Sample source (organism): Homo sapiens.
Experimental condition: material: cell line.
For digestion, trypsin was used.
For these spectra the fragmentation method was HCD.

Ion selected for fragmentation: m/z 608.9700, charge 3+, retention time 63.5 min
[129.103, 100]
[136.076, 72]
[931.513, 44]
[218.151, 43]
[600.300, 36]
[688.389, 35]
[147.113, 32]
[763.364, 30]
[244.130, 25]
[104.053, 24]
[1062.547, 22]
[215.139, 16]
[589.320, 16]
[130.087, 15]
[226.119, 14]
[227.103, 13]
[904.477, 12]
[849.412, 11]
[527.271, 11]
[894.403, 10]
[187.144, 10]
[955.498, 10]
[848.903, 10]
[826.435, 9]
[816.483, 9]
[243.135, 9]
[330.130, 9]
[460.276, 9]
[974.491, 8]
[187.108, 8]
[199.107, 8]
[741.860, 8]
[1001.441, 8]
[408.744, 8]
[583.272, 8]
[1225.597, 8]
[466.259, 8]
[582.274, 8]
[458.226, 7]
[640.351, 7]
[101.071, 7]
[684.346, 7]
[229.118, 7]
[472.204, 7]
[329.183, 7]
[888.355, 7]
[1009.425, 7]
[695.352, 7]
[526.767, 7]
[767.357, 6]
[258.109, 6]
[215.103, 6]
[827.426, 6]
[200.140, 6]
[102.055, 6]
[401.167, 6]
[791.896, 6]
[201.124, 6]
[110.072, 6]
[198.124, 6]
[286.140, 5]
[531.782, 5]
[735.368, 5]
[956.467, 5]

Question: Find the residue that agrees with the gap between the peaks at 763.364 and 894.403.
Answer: The two peaks differ by 131.039; this matches methionine (M), residue mass 131.040.

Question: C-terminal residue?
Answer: Lysine (K).

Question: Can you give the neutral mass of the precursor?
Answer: The expression (m/z − 1.00728) × 3 evaluates to 1823.888 Da.

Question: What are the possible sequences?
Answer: KDVDAAYMN[Deamidated]KVELEAK
Match confidence: good

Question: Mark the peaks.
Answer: imm E = 102.06; imm M = 104.05; y1-H2O = 129.10; y1-NH3 = 130.09; imm Y = 136.08; y1 = 147.11; int. DV-CO = 187.11; y2-H2O = 200.14; y2-NH3 = 201.12; int. DV = 215.10; int. EL-CO = 215.14; y2 = 218.15; b2-H2O = 226.12; b2-NH3 = 227.10; int. VE = 229.12; int. EL = 243.14; b2 = 244.13; int. DAA = 258.11; int. VDA = 286.14; y3-H2O = 329.18; int. DVD = 330.13; int. DVDA = 401.17; y7++ = 408.74; b4 = 458.23; y4 = 460.28; y8++ = 466.26; y9++ = 531.78; b6-NH3 = 583.27; y5 = 589.32; b6 = 600.30; y12++ = 684.35; y6 = 688.39; a7 = 735.37; y13++ = 741.86; b7 = 763.36; y7 = 816.48; y15++ = 848.90; b8 = 894.40; y8 = 931.51; b9 = 1009.43; y9 = 1062.55; y10 = 1225.60

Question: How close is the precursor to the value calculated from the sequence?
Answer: Calculated m/z: 608.9731; error: -5.1 ppm.

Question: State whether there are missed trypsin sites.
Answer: The enzyme failed to cut after K1 and K10, giving a count of 2.

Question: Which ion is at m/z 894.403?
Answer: For m/z 894.403, the assignment is b8: the first 8 residues (KDVDAAYM), charge 1+.